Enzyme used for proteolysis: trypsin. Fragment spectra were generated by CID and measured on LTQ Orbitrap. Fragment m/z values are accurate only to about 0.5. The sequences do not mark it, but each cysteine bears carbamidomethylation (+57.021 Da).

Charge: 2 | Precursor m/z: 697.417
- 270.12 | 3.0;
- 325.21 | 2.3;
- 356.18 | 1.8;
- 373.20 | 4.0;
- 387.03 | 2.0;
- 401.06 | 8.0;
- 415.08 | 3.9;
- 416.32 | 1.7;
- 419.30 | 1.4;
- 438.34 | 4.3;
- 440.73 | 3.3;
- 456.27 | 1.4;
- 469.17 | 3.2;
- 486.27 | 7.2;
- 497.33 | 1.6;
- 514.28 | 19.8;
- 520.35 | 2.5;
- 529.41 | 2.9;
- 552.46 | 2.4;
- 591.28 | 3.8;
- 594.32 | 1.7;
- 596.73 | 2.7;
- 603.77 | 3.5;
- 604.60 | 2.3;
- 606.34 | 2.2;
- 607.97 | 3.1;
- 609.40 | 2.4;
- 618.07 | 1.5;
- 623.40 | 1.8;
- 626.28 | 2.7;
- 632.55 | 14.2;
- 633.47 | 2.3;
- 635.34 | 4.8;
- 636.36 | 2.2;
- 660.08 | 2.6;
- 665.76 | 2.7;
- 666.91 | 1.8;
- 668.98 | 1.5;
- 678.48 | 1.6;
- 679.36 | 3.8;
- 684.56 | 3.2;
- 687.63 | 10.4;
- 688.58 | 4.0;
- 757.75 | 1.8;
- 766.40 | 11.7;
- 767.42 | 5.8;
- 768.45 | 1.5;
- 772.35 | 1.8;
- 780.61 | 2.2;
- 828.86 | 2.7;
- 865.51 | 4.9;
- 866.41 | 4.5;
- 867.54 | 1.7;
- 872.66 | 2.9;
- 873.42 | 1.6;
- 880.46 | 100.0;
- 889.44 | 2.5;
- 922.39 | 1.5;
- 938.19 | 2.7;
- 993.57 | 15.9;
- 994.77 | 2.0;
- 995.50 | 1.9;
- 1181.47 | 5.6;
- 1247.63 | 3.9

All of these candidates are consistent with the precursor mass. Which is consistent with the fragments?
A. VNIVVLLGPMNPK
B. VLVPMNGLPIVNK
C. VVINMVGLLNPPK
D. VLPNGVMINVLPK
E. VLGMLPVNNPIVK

E fits best. Count the b and y ions that match: 2 for A, 3 for B, 2 for C, 6 for D and 13 for E.

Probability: 99%
Peak labels: 270.12 [b3] | 373.20 [a4] | 401.06 [b4] | 438.34 [y4-H2O] | 440.73 [y8 2+] | 456.27 [y4] | 486.27 [a5] | 514.28 [b5] | 591.28 [y11 2+] | 766.40 [y7-NH3] | 767.42 [y7-NH3 iso1] | 880.46 [y8] | 993.57 [y9] | 994.77 [y9 iso1] | 1247.63 [b12]